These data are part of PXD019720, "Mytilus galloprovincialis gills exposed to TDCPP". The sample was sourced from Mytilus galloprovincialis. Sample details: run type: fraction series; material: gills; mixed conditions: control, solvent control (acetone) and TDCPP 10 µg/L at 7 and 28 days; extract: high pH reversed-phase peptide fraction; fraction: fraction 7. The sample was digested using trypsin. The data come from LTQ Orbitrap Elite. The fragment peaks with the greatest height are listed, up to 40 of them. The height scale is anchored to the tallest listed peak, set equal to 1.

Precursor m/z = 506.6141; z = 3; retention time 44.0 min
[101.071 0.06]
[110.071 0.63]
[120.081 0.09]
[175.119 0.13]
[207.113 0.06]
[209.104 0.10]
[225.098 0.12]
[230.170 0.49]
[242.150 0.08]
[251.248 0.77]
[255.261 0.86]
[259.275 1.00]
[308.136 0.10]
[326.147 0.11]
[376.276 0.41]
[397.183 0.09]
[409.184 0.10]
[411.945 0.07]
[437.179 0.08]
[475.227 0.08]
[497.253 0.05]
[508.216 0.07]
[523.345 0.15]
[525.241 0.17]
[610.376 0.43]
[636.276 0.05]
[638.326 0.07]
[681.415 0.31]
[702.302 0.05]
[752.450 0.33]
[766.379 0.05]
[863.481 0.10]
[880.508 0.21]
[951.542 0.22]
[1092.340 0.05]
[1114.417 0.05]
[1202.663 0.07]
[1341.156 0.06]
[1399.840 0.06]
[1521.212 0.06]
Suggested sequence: IQTSHAQAASFK[TMT6plex] 0.99
PTMs: a TMT 6/10/11-plex tag on K12
Chemical formula: C64[13C]4H109N18[15N]O20
Calculated mass: 1516.8201 Da
Precursor mass error: +0.3 ppm
Explained intensity: 49%
Protein: Extended synaptotagmin-2 (MGAL_10B067209, A0A8B6FLN2)
Location: 26-37
Taxon: Mytilus galloprovincialis
Neutral mass: 1516.820 Da
Stretches of unproven order: I1-Q2, T3-H5
Interpreted peaks: 101.071 -> immonium Q | 110.071 -> immonium H | 120.081 -> immonium F | 230.170 -> whole tag | 242.150 -> b2 | 308.136 -> int. TSH-18 | 326.147 -> int. TSH | 376.276 -> y1 | 397.183 -> int. TSHA | 523.345 -> y2 | 610.376 -> y3 | 638.326 -> b6 | 681.415 -> y4 | 752.450 -> y5 | 766.379 -> b7 | 863.481 -> y6-17 | 880.508 -> y6 | 951.542 -> y7